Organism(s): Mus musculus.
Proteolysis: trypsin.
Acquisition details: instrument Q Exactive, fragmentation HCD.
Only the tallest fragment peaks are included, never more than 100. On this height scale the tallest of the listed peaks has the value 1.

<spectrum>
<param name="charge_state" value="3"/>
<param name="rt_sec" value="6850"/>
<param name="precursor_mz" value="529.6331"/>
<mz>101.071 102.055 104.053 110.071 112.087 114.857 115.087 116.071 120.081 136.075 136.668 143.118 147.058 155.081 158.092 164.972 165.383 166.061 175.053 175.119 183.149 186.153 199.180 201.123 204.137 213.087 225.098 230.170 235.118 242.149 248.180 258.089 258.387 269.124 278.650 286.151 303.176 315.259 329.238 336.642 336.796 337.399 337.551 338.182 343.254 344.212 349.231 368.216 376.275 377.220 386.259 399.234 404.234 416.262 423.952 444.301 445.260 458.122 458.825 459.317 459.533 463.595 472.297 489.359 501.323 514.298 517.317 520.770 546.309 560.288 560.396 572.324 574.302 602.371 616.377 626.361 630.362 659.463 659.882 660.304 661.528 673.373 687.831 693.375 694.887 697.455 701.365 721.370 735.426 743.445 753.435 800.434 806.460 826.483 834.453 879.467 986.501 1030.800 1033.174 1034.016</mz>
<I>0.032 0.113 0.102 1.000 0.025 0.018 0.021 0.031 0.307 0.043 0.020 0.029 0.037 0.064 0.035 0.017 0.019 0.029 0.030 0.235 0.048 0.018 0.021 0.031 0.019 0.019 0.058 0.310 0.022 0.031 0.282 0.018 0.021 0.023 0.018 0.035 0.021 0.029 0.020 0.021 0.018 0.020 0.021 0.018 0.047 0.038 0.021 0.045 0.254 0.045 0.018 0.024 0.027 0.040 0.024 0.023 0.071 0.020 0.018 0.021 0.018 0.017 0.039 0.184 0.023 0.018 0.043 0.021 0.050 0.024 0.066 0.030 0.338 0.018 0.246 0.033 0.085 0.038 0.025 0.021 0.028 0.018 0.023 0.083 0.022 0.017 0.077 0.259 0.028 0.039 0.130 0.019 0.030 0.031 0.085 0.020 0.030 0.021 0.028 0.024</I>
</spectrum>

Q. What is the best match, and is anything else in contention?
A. (tmt)-NTEFIHSLLQR
Estimated confidence: confident, 99%

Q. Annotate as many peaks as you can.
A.
| m/z | ion |
|---|---|
| 175.119 | y1 |
| 303.176 | y2 |
| 416.262 | y3 |
| 616.377 | y5 |
| 753.435 | y6 |
| 377.220 | y6 2+ |
| 344.212 | b1 |
| 445.260 | b2 |
| 574.302 | b3 |
| 721.370 | b4 |
| 834.453 | b5 |
| 158.092 | y1-NH3 |
| 286.151 | y2-NH3 |
| 399.234 | y3-NH3 |
| 735.426 | y6-H2O |
| 368.216 | y6-H2O 2+ |
| 520.770 | b7-H2O 2+ |
| 546.309 | a3 |
| 693.375 | a4 |
| 806.460 | a5 |
| 201.123 | internal-SL |
| 225.098 | internal-HS |
| 242.149 | internal-LQ |
| 338.182 | internal-IHS |
| 101.071 | immonium Q |
| 102.055 | immonium E |
| 110.071 | immonium H |
| 112.087 | immonium R-NH3 |
| 120.081 | immonium F |
| 230.170 | tag ion |
Probable co-eluting peptide: (tmt)-VNEEVEGLIK(tmt), 3+, precursor 529.98. Ions: y1 376.275, y2 489.359, b3 572.324, y4 659.463, b4 701.365, b5 800.434, b7 986.501